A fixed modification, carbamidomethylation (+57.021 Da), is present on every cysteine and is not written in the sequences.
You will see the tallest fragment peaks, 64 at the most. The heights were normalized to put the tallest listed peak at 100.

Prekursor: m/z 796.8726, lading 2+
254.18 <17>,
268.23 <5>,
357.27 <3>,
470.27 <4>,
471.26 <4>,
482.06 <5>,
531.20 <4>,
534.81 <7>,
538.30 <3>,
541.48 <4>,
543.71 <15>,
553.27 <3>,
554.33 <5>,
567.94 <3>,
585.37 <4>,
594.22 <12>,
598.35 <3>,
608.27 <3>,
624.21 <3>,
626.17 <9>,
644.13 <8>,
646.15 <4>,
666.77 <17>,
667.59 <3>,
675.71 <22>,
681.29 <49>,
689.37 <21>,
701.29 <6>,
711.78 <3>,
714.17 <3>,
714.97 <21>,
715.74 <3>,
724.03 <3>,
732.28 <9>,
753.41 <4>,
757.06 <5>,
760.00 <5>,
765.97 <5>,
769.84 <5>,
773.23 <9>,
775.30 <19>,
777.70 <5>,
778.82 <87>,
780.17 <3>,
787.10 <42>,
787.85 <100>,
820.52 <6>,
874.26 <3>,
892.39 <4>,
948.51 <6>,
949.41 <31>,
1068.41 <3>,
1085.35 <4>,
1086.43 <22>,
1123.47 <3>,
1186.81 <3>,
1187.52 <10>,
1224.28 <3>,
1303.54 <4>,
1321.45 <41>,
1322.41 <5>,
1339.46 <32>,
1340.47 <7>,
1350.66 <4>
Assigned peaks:
254.18	y2 +TK[+6.0201]
470.27	y4 +TD
701.29	y6 +CA
949.41	y8 +FT
1086.43	y9 +H
543.71	y9²⁺
1187.52	y10 +T
594.22	y10²⁺
1350.66	y11 +Y
675.71	y11²⁺
732.28	y12²⁺ +I
644.13	b5
892.39	b7 +FT
1123.47	b9 +CA
1339.46	b11 +TD
1068.41	y9-H2O
666.77	y11-H2O²⁺
626.17	b5-H2O
773.23	b6-H2O
1321.45	b11-H2O
787.85	p-H2O²⁺
1322.41	b11-H2O M+1
1340.47	b11 M+1
Interpretation: EIYTHFTCATDTK[+6.0201] (high)
Modified residues: a heavy SILAC label on K13 | Molecular formula: C63[13C]6H103N17O24S | Precursor error: +1.4 ppm | Share of listed intensity explained: 51% | Bonds covered: 8 of 12 | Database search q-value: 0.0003 | Neutral mass: 1591.731 Da

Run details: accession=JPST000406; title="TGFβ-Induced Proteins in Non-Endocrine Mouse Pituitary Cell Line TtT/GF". The sample analysed here came from Mus musculus. Experimental condition: strain: TtT/GF; material: cultured cells; silac mix: vehicle (light) and SB431542 TGFβ receptor I inhibitor (heavy); fraction: fraction 8. Proteolytic enzyme: trypsin. Mass spectrometer: LTQ Orbitrap. MS2 resolution: low (0.5 m/z tolerance).